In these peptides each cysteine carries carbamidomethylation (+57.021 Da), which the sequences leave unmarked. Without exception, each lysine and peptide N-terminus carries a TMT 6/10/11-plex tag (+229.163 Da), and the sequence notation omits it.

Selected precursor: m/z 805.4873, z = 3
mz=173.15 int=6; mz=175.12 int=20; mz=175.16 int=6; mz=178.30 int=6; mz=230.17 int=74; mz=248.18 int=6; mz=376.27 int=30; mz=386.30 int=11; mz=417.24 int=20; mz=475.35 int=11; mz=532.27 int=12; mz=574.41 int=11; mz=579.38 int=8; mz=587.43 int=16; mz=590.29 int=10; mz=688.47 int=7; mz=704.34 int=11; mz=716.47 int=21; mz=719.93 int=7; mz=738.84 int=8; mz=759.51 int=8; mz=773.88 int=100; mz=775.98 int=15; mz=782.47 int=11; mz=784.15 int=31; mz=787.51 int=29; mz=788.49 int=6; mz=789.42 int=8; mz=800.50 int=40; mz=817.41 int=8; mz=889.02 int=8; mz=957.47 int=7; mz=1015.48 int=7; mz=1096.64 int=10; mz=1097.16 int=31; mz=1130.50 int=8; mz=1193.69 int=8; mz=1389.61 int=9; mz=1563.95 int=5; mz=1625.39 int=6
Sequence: KEAPPM[+15.9949]EKPEVVK - secure
Modifications: oxidation on M6 | Theoretical neutral mass: 2413.4426 Da | Bonds covered: 8 of 12 | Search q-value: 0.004 | Precursor neutral mass: 2413.440 Da
Matched peaks: 376.27: y1, 475.35: y2, 574.41: y3, 800.50: y5, 579.38: y6^2, 587.43: b1, 716.47: b2, 787.51: b3, 1563.95: y10-CH4SO, 1193.69: b7-CH4SO, 688.47: a2, 759.51: a3, 784.15: precursor-CH4SO^3, 230.17: intact tag
Likely co-fragmented peptide: GSTDNLM[+15.9949]DDIER (2+), giving 175.12: y1, 417.24: y3, 532.27: y4, 590.29: b4, 704.34: b5

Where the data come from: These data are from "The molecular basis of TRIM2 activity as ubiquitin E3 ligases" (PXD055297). Organisms in this study: Homo sapiens and Mus musculus. Experimental condition: method: TMT isobaric labelling, high pH reversed-phase fractionation, nanoLC-MS/MS DDA; fraction: fraction 3. Peptides were generated by digestion with trypsin. Fragmentation | HCD.